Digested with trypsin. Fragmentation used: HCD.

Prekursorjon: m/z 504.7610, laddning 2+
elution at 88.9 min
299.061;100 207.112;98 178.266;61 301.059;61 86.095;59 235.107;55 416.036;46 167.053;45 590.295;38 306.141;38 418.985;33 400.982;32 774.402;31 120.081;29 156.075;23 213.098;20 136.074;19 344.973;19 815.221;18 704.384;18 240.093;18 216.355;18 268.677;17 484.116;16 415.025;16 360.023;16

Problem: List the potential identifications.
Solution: SFAIYTLGH
Estimated confidence: 0.99

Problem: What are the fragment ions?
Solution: 156.075 y1; 213.098 y2; 590.295 y5; 774.402 y7; 235.107 b2; 306.141 b3; 207.112 a2; 86.095 imm L/I; 120.081 imm F; 136.074 imm Y